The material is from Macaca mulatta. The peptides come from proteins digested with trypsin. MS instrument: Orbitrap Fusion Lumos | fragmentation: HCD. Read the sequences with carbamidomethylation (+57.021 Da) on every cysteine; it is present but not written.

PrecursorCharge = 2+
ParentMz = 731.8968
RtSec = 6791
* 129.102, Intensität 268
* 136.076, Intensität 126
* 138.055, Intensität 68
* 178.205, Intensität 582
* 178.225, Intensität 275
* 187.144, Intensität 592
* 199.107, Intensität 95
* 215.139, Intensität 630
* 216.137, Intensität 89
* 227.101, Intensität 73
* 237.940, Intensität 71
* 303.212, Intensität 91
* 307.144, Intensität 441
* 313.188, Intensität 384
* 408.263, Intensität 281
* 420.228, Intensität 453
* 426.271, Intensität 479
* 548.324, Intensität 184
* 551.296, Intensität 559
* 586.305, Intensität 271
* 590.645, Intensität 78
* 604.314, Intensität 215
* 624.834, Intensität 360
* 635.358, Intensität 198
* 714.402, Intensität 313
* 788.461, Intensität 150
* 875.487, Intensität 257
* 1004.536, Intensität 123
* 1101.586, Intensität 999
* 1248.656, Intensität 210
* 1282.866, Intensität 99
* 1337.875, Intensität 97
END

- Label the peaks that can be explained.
  303.212 [y2 +RK] | 788.461 [y5 +WLW] | 875.487 [y6 +S] | 1004.536 [y7 +E] | 1101.586 [y8 +P] | 551.296 [y8++] | 1248.656 [y9 +F] | 624.834 [y9++] | 215.139 [b2 +TL] | 129.102 [y1-H2O] | 187.144 [a2] | 199.107 [internal PE-CO] | 227.101 [internal PE]

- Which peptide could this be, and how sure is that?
  1) TLFPESWLWRK [99%]

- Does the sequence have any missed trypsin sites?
  No cut occurred after R10, so the count is 1.

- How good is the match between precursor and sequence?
  Calculated m/z 731.8957 implies an error of +1.5 ppm.

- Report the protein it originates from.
  Complement C3 (LOC714514, A0A5F7ZKP5), residues 859 to 869 (other genes whose proteins hold it: 1).

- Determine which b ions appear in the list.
  b2.